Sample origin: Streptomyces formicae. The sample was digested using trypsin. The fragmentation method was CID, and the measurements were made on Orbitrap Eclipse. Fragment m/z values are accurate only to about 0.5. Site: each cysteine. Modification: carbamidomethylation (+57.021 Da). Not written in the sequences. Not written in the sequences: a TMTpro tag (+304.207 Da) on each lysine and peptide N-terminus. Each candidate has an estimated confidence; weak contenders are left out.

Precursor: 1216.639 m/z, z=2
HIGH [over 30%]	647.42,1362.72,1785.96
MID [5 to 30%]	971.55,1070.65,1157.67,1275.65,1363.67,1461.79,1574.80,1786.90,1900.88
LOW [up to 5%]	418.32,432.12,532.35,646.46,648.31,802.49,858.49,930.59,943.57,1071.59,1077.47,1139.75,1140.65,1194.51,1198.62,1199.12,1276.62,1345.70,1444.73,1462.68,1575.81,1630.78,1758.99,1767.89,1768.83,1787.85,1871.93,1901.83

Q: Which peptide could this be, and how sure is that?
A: LNDPNIVSPTFQQLEQER (confident)

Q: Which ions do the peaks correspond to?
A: 802.49 (y6), 930.59 (y7), 1077.47 (y8), 1275.65 (y10), 1362.72 (y11), 1461.79 (y12), 1574.80 (y13), 1785.96 (y15), 1900.88 (y16), 418.32 (b1), 532.35 (b2), 647.42 (b3), 858.49 (b5), 971.55 (b6), 1070.65 (b7), 1157.67 (b8), 1758.99 (b13), 1345.70 (y11-NH3), 1444.73 (y12-NH3), 1767.89 (y15-H2O), 1768.83 (y15-NH3), 1139.75 (b8-H2O), 943.57 (a6), 648.31 (b3 M+1), 1071.59 (b7 M+1), 1276.62 (y10 M+1), 1363.67 (y11 M+1), 1462.68 (y12 M+1), 1575.81 (y13 M+1), 1786.90 (y15 M+1), 1901.83 (y16 M+1)

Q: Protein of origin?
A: UPF0182 protein KY5_5326 (KY5_5326, A0A291QFT9), residues 384 to 401.

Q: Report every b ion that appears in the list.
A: b1, b2, b3, b5, b6, b7, b8 and b13.

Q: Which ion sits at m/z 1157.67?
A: The identity of the m/z 1157.67 peak is b8: the first 8 residues (LNDPNIVS), charge 1+.

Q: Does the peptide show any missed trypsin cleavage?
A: Missed sites: 0.